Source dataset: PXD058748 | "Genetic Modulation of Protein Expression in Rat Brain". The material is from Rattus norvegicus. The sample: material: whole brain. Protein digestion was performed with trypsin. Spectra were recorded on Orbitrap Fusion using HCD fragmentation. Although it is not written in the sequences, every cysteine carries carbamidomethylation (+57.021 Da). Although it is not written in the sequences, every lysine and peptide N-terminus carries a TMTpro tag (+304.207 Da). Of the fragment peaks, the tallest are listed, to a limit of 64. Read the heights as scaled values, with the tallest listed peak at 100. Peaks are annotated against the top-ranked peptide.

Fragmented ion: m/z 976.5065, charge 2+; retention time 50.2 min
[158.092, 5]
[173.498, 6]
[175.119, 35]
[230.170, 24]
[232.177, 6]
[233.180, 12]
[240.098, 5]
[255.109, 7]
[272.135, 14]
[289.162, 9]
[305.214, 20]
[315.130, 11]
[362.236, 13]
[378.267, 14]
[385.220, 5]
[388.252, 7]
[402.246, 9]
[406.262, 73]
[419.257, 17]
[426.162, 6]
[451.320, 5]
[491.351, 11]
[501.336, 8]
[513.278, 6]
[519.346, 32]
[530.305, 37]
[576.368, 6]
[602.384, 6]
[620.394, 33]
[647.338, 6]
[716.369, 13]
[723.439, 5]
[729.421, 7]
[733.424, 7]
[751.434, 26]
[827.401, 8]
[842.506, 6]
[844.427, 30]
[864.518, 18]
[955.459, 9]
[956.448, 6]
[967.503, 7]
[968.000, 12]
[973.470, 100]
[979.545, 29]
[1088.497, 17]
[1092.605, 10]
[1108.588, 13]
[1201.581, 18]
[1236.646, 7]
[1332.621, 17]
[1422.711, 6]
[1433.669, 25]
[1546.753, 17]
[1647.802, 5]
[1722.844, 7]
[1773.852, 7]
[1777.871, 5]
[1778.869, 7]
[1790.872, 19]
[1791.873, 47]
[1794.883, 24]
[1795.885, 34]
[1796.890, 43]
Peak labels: {"175.119": "y1 +R", "289.162": "y2 +N", "402.246": "y3 +L", "530.305": "y4 +Q", "716.369": "y6 +GE", "844.427": "y7 +Q", "973.470": "y8 +E", "1088.497": "y9 +D", "1201.581": "y10 +L", "1332.621": "y11 +M", "1433.669": "y12 +T", "1546.753": "y13 +I", "406.262": "b1 +T", "519.346": "b2 +I", "620.394": "b3 +T", "751.434": "b4 +M", "864.518": "b5 +L", "979.545": "b6 +D", "1108.588": "b7 +E", "1236.646": "b8 +Q", "1422.711": "b10 +GE", "158.092": "y1-17", "272.135": "y2-17", "385.220": "y3-17", "513.278": "y4-17", "827.401": "y7-17", "955.459": "y8-18", "956.448": "y8-17", "501.336": "b2-18", "602.384": "b3-18", "733.424": "b4-18", "378.267": "a1", "491.351": "a2", "723.439": "a4", "967.503": "precursor-18^2", "968.000": "precursor-17^2", "315.130": "internal EQG", "305.214": "whole tag"}
Rank 1: TITMLDEQGEQLNR
Est. probability: 0.99
Modifications: only the fixed ones; Calculated mass: 1951.0005 Da; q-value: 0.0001; Protein: Synaptosomal-associated protein 23 (Snap23, O70377); Location: 41-54; Organism: Rattus norvegicus; Precursor neutral mass: 1950.998 Da